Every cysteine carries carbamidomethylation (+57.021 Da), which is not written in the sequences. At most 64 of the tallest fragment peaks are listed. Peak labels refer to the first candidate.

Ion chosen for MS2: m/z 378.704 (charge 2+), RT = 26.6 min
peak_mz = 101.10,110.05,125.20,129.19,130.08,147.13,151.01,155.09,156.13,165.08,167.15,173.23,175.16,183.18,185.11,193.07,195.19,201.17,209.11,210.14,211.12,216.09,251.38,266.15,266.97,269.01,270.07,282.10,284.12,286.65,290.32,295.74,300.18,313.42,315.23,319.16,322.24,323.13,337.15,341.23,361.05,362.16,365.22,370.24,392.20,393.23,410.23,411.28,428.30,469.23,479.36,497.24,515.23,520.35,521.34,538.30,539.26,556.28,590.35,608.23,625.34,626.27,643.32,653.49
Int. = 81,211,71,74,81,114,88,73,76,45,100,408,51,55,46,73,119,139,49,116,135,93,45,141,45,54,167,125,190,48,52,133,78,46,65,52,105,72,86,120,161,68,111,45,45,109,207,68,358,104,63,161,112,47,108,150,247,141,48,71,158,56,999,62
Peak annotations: y1 +K = 147.13, y2 +H = 284.12, y3 +G = 341.23, y4 +S = 428.30, y5 +Q = 556.28, y6 +S = 643.32, y6++ = 322.24, b2 +LS = 201.17, y1-H2O = 129.19, y1-NH3 = 130.08, y2-H2O = 266.15, y4-H2O = 410.23, y5-H2O = 538.30, y5-NH3 = 539.26, y6-H2O = 625.34, b2-H2O = 183.18, a2 = 173.23, immonium H = 110.05
Match: LSQSGHK - 0.99
Mods: none; Molecular formula: C31H53N11O11; Monoisotopic mass: 755.3926 Da; Share of listed intensity explained: 51%; Cleavages seen: 6 of 6; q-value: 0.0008; Measured neutral mass: 755.393 Da; Stretches of unproven order: none

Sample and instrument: The sample is from Salmonella phage SPN3US. Conditions of this sample: material: cells; medium: M9CA medium with glucose. Protease for the digest: trypsin. The data come from Orbitrap Fusion Lumos. Expect fragment mass errors of up to 0.5 m/z.